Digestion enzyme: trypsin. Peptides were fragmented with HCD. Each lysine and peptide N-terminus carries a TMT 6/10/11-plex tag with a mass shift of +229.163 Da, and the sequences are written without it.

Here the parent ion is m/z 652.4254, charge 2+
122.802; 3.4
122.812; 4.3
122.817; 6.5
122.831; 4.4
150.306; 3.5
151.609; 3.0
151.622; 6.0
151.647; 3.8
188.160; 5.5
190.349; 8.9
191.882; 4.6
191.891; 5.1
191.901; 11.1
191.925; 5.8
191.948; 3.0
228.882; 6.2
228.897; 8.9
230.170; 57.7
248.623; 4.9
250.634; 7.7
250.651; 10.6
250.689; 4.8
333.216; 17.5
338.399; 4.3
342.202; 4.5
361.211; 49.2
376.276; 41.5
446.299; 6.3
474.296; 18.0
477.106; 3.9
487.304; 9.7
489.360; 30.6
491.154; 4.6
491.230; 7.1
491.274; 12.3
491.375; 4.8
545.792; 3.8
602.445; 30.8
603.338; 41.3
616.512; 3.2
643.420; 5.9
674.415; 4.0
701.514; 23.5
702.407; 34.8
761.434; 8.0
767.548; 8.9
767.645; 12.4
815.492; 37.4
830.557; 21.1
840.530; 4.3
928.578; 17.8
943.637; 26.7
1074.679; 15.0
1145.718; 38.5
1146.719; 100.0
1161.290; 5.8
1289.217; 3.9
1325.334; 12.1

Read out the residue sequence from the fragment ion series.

From precursor m/z 652.4254 and charge 2+, the neutral mass comes to 1302.836 Da.

y ladder from the C-terminus, baseline water + proton = 19.018:
y1 376.276: +357.258 = K(+229.16)
y2 489.360: +113.084 = L/I
y3 602.445: +113.085 = L/I
y4 701.514: +99.069 = V
y5 830.557: +129.043 = E
y6 943.637: +113.080 = L/I
Whole peptide (MH+) minus the last y ion: 360.21 = M with the terminal +229.16

Here is the b series, read from the N-terminus and starting from a proton (1.007):
b1 361.211: +360.204 = M with the terminal +229.16
b2 474.296: +113.085 = L/I
b3 603.338: +129.042 = E
b4 702.407: +99.069 = V
b5 815.492: +113.085 = L/I
b6 928.578: +113.086 = L/I
Beyond the last b ion, up to the whole peptide (MH+, less water): 357.25 = K(+229.16)

Match = MIEVLIK, mass (calc.) = 1302.835 Da. These steps cannot tell L from I.

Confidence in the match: almost certain
Matched peaks: y1 = 376.28, y2 = 489.36, y3 = 602.45, y4 = 701.51, y5 = 830.56, y6 = 943.64, b1 = 361.21, b2 = 474.30, b3 = 603.34, b4 = 702.41, b5 = 815.49, b6 = 928.58, a1 = 333.22, a2 = 446.30, a4 = 674.42, prec-H2O^2+ = 643.42, internal IEV = 342.20, whole tag = 230.17